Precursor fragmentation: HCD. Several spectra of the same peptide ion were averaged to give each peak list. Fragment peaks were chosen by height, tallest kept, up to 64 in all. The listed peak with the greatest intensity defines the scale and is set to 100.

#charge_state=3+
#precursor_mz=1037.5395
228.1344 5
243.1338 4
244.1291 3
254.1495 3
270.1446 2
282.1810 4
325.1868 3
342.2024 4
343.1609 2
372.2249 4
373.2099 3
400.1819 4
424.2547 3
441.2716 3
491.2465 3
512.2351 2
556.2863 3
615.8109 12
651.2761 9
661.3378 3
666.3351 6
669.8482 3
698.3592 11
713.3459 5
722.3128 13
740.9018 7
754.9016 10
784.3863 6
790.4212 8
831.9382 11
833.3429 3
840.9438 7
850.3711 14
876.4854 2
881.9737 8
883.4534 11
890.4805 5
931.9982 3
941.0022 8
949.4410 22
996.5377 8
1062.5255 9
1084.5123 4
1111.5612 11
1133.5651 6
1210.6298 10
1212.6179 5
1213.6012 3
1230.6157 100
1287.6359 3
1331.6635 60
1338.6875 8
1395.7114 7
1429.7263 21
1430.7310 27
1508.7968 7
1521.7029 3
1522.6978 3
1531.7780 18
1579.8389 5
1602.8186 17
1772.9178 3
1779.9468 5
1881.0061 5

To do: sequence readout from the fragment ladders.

Precursor at m/z 1037.5395 and 3+, hence neutral mass 3109.597 Da.

Series: y; read from: C-terminus; start: water plus a proton (19.018):
y? 491.2465: +472.2287 = a gap, left open
y? 651.2761: +160.0296 = maybe C + G; order not shown
y? 722.3128: +71.0367 = A
y? 850.3711: +128.0583 = Q
y? 949.4410: +99.0699 = V
y? 1062.5255: +113.0845 = L/I
y? 1133.5651: +71.0396 = A
y? 1230.6157: +97.0506 = P
y? 1331.6635: +101.0478 = T
y? 1430.7310: +99.0675 = V
y? 1531.7780: +101.0470 = T
y? 1602.8186: +71.0406 = A
y? 1772.9178: +170.0992 = maybe A + V, or G + L/I; order not shown
From the last y ion up to MH+: 1337.69 = a gap, left open

b ions, from the N-terminus, starting at a proton (1.007):
b2 244.1291: +243.1218 = maybe D + K, or R + S; order not shown
b3 372.2249: +128.0958 = K
b? 713.3459: +341.1210 = a gap, left open
b? 784.3863: +71.0404 = A
b? 883.4534: +99.0671 = V
b? 996.5377: +113.0843 = L/I
b? 1111.5612: +115.0235 = D
b? 1210.6298: +99.0686 = V
b? 1338.6875: +128.0577 = Q
b? 1395.7114: +57.0239 = G
b? 1508.7968: +113.0854 = L/I
b? 1579.8389: +71.0421 = A
b? 1779.9468: +200.1079 = maybe L/I + S, or T + V; order not shown
b? 1881.0061: +101.0593 = T

These steps get as far as [243.1218 Da]K[341.1210 Da]AVLDVQGLATVTPALVQA[160.0296 Da][472.2287 Da], leaving the gaps open. L stands for leucine or isoleucine, which have the same mass.

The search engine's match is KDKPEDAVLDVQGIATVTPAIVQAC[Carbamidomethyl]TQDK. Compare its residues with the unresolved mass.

243.1218 = KD (calculated 243.122)
341.1210 = PED (calculated 341.122)
160.0296 = C[Carbamidomethyl] (calculated 160.031)
472.2287 = TQDK (calculated 472.228)
Its calculated mass is 3109.597 Da, and the precursor gives 3109.597.

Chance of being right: 99%
Peak assignments:
internal-VQ 228.1344
b2 244.1291
internal-TPA 270.1446
internal-PAI 282.1810
internal-DVQ 343.1609
b3 372.2249
internal-ATVT 373.2099
internal-DVQG 400.1819
y4 491.2465
internal-PEDAV 512.2351
b10^2+ 556.2863
y11^2+ 615.8109
y5 651.2761
b12-NH3^2+ 661.3378
y12^2+ 666.3351
b12^2+ 669.8482
b13^2+ 698.3592
b6 713.3459
y6 722.3128
b14^2+ 754.9016
b7 784.3863
b15^2+ 790.4212
b16-H2O^2+ 831.9382
y7-NH3 833.3429
b16^2+ 840.9438
y7 850.3711
b8 883.4534
b17^2+ 890.4805
b18-H2O^2+ 931.9982
b18^2+ 941.0022
y8 949.4410
b9 996.5377
y9 1062.5255
b10 1111.5612
y10 1133.5651
b11 1210.6298
y11 1230.6157
y12 1331.6635
b12 1338.6875
b13 1395.7114
y13 1430.7310
b14 1508.7968
y14 1531.7780
b15 1579.8389
y15 1602.8186
y17 1772.9178
b17 1779.9468
b18 1881.0061